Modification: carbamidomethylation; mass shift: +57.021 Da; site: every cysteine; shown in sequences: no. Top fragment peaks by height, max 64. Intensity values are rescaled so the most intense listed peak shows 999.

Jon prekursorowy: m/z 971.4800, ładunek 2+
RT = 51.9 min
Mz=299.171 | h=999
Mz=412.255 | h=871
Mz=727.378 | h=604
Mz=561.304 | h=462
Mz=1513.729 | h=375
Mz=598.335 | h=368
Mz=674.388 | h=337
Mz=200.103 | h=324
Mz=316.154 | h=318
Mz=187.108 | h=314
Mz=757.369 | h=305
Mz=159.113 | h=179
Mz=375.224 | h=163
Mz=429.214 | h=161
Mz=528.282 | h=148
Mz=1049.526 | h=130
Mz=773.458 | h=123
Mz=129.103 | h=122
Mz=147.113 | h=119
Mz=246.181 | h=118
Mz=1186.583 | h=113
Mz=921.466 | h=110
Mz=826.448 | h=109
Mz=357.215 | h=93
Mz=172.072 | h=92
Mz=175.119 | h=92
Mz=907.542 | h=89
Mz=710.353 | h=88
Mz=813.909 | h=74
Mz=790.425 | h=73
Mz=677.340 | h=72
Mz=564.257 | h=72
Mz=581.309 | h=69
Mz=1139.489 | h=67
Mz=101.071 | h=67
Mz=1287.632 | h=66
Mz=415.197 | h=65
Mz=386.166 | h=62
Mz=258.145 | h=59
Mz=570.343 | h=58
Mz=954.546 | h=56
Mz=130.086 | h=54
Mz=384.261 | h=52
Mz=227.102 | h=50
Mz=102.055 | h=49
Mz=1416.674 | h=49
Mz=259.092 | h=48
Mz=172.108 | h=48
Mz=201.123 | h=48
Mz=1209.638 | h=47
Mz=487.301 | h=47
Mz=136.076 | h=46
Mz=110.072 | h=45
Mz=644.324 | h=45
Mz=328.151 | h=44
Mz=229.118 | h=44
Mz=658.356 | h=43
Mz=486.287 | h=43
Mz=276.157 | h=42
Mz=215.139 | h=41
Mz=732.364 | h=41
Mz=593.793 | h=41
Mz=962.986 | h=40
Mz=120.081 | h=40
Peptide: SVELPETHQMLLQTCR
ID confidence: 0.99
Close rivals: -
Chemical formula: C81H136N24O27S2; Precursor error: +0.3 ppm; Share of listed intensity explained: 29%; Backbone bonds with an ion: 12 of 15; From protein: Short-chain specific acyl-CoA dehydrogenase, mitochondrial (ACADS, P16219); Location: 31-46; Neutral mass: 1940.945 Da
What each peak is: 101.071: imm. Q, 102.055: imm. E, 110.072: imm. H, 159.113: a2+, 175.119: y1+, 187.108: b2+, 316.154: b3+, 328.151: internal PET, 564.257: y4+, 593.793: y9++, 644.324: y10++, 677.340: y5+, 757.369: y12++, 790.425: y6+, 813.909: y13++, 921.466: y7+, 1049.526: y8+, 1186.583: y9+, 1287.632: y10+, 1416.674: y11+, 1513.729: y12+

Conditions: Sample: Homo sapiens. Experimental condition: material: liver tissue; method: LC-MS/MS, Q Exactive HF. Fragmentation | HCD.